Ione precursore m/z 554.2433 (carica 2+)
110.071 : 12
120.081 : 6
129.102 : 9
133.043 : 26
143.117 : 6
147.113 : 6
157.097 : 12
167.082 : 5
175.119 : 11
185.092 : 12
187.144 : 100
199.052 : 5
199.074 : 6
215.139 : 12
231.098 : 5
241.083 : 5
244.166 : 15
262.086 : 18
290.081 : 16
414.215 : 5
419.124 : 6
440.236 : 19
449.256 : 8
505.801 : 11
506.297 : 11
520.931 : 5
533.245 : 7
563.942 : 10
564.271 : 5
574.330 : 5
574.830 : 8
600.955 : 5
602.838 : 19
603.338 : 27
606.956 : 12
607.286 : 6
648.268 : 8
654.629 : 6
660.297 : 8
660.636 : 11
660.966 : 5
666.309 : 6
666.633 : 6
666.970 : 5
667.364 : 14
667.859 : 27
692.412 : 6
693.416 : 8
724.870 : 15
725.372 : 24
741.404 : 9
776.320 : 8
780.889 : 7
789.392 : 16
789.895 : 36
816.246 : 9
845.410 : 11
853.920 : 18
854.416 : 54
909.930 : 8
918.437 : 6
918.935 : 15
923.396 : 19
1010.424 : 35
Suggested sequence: PSFQDC(+57.02)EPK - very strong, 99%
Calculated monoisotopic mass: 1106.4703 Da; Error: +1.6 ppm; Share of listed intensity explained: 20%; Bond coverage: 7 of 8; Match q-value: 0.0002; Protein: Receptor-interacting serine/threonine-protein kinase 3 (Ripk3, Q9QZL0); Species: Mus musculus
Assignments:
* 1010.424 = y8
* 133.043 = Imm-C(cam)
* 923.396 = y7
* 244.166 = y2
* 185.092 = b2
* 157.097 = a2
* 129.102 = y1-H2O
* 776.320 = y6
* 648.268 = y5
* 533.245 = y4
* 147.113 = y1
* 120.081 = Imm-F
* 167.082 = b2-H2O

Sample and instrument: The biological material was derived from Mus musculus. Sample details: material: primary myoblasts; genotype: floxed control (Tnf flox); time: 2 days differentiation; extract: cytoplasmic protein fraction. Protease: trypsin. MS instrument: Orbitrap Exploris 480 | fragmentation: HCD.